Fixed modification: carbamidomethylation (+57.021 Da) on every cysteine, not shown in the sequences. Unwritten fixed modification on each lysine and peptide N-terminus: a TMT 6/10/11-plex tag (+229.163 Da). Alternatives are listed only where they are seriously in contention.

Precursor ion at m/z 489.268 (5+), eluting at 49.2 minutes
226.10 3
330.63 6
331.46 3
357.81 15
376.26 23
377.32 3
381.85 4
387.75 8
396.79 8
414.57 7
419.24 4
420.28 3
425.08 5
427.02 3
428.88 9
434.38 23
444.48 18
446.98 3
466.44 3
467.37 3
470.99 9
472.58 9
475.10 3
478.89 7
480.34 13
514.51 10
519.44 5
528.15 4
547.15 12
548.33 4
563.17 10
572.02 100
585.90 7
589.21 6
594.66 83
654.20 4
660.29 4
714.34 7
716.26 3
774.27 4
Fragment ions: 376.26 (y1) | 714.34 (y4) | 357.81 (y4 2+) | 514.51 (y7 2+) | 572.02 (y8 2+) | 547.15 (b3) | 660.29 (b4) | 774.27 (b5) | 594.66 (b9 2+) | 377.32 (y1 13C) | 548.33 (b3 13C)
Possible sequences:
1. DMALNIGNEIDAQNPQIK (0.99)
PTMs: only the fixed ones
Elemental formula: C99[13C]8H178N26[15N]2O34S
Calculated mass: 2441.2990 Da
Bond coverage: 8 of 17
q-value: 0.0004
Observed mass: 2441.304 Da
Order not shown by the fragments: D1-A3, I6-E9, A12-N14, P15-I17

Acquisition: The analysed material came from Homo sapiens. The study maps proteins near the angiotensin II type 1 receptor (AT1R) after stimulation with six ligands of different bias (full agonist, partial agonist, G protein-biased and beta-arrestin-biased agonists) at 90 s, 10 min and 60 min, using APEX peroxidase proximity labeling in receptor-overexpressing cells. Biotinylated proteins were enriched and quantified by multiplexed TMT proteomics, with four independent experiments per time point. Sample conditions: material: cells (streptavidin-enriched proximity-labeled proteins); genotype: doxycycline-inducible AT1R-APEX overexpression; extract: biotin-streptavidin enrichment; method: TMT multiplexed labeling, Orbitrap. Proteolytic enzyme: trypsin. The method of fragmentation was CID. The fragment scans are low resolution (about ±0.5 m/z).